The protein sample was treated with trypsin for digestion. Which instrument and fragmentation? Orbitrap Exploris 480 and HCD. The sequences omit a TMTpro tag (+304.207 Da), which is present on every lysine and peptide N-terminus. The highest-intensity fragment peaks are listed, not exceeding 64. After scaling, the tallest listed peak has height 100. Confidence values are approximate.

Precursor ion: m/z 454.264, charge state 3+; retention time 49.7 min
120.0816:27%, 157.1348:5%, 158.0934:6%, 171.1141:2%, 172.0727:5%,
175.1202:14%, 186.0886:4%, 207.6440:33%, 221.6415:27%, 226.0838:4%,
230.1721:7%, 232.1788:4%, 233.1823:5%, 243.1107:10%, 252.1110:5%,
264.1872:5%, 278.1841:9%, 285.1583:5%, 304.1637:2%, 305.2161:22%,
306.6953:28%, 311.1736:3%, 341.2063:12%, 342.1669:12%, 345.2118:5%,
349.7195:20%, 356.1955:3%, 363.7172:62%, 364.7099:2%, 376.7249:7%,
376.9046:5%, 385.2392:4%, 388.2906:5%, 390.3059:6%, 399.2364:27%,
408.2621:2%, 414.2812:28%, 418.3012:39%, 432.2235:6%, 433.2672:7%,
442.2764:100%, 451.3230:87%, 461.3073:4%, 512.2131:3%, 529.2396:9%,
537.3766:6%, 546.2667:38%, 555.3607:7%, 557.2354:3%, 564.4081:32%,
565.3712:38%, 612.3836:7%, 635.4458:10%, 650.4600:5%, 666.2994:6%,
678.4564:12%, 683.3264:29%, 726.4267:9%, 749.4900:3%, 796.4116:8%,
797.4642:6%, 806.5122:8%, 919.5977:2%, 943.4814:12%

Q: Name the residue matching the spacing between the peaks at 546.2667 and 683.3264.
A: The gap comes to 137.0597. The residue that fits is histidine (H), residue mass 137.0589.

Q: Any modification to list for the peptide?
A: No, none to report.

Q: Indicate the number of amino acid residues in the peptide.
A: Peptide length = 8 residues.

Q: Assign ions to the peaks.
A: y1 +R = 175.1202, y2 +E = 304.1637, y3 +Q = 432.2235, y4 +N = 546.2667, y5 +H = 683.3264, y5^2 = 342.1669, y6 +I = 796.4116, y7 +F = 943.4814, b1 +L = 418.3012, b2 +F = 565.3712, b3 +I = 678.4564, b4^2 +H = 408.2621, y1-NH3 = 158.0934, y4-NH3 = 529.2396, y5-NH3 = 666.2994, a1 = 390.3059, a2 = 537.3766, a3 = 650.4600, immonium F = 120.0816, cleaved tag = 305.2161

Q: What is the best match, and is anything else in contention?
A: LFIHNQER
Conf.: confident, 99%
Probable second peptide in the scan: HLGNAIK (3+), giving y1 = 451.3230, b2 = 555.3607, y2 = 564.4081, b3 = 612.3836, y3 = 635.4458, b4 = 726.4267, y4 = 749.4900, b5 = 797.4642, y5 = 806.5122, y6 = 919.5977